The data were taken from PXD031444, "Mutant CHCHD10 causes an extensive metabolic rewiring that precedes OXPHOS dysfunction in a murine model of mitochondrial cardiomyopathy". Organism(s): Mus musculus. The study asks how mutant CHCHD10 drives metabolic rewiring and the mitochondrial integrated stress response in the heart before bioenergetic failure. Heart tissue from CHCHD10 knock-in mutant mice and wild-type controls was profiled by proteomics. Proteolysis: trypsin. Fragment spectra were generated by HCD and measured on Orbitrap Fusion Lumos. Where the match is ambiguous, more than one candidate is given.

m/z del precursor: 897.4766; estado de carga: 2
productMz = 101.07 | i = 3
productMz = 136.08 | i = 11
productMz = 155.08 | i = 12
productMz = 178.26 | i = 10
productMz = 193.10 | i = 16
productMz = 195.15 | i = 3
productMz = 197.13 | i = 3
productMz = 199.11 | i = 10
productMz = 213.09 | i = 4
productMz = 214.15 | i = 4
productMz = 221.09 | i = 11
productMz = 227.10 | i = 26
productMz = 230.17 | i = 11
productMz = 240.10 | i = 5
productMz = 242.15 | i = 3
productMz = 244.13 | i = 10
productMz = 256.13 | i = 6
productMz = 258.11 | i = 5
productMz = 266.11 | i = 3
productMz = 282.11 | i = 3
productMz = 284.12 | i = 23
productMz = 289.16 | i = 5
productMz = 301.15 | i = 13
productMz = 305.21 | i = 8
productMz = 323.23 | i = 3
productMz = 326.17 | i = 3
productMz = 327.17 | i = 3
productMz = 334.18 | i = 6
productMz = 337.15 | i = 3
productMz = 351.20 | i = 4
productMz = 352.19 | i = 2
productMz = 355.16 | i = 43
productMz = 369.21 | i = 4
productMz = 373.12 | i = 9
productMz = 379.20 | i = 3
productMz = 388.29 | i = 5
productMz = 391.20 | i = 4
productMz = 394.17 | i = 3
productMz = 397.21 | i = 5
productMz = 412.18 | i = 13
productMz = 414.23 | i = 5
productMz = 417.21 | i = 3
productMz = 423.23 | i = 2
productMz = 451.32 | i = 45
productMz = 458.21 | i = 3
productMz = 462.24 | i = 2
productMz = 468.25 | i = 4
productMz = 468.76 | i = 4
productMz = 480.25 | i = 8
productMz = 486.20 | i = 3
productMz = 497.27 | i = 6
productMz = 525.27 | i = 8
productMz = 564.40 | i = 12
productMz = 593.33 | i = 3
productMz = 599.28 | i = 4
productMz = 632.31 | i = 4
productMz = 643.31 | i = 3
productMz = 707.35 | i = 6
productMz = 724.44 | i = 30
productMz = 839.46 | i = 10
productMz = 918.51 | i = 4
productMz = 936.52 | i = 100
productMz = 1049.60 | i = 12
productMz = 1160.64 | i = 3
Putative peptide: GYLGPEQLPDC(+57.02)LK(+304.21)
How sure: high
PTMs: carbamidomethylation on C11 and a TMTpro tag on K13; Matched intensity: 75%; Bonds covered: 9 of 12; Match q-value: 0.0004; Protein's organism: Mus musculus; Observed mass: 1792.939 Da
Peaks accounted for: 936.52 is y5; 451.32 is y1; 355.16 is internal-PEQ; 724.44 is y3; 227.10 is internal-PE; 284.12 is internal-GPE; 193.10 is a2; 412.18 is internal-GPEQ; 155.08 is internal-GP; 564.40 is y2; 1049.60 is y6; 221.09 is b2; 136.08 is imm Y; 839.46 is y4; 199.11 is internal-PE-28; 373.12 is internal-PDC(+57.02); 305.21 is intact tag; 334.18 is b3; 397.21 is internal-LGPE; 258.11 is internal-EQ; 240.10 is internal-EQ-18; 468.25 is internal-PEQL; 391.20 is b4; 213.09 is internal-PD; 214.15 is internal-QL-28; 918.51 is y5-18; 599.28 is b6-18; 266.11 is internal-GPE-18; 1160.64 is y7-17; 242.15 is internal-QL; 101.07 is imm Q; 486.20 is internal-LPDC(+57.02); 326.17 is internal-LPD; 337.15 is internal-PEQ-18